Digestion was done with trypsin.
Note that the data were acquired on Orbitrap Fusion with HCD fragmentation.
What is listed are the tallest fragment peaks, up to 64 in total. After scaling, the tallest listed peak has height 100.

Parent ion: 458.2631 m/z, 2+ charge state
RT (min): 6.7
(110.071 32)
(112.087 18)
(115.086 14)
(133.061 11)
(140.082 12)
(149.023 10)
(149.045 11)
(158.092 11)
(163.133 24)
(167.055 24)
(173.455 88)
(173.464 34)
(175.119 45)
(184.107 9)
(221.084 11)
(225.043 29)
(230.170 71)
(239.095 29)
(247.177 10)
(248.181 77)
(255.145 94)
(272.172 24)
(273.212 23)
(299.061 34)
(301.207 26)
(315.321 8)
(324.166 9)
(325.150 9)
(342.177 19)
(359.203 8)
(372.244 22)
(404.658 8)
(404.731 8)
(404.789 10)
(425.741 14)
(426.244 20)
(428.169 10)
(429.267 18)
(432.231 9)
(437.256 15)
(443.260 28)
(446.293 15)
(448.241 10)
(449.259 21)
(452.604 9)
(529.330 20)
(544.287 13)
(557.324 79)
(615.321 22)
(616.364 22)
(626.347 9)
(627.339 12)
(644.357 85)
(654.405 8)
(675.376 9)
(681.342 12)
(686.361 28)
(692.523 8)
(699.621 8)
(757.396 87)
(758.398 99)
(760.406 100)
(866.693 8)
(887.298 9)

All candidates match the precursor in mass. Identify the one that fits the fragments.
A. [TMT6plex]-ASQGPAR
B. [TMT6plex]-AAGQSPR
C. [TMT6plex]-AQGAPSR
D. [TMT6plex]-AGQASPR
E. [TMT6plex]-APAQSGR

B
The matched b and y ions number 3 for A, 10 for B, 6 for C, 7 for D and 3 for E.

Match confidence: firm, 99%
Labelled peaks: y_1 (175.12), y_2 (272.17), y_3 (359.20), y_5 (544.29), y_6 (615.32), b_1 (301.21), b_2 (372.24), b_3 (429.27), b_4 (557.32), b_5 (644.36), y_1-17 (158.09), y_2-17 (255.15), y_3-17 (342.18), b_5-18 (626.35), a_1 (273.21), a_4 (529.33), a_5 (616.36), precursor-18^2 (449.26), immonium R-17 (112.09), intact tag (230.17)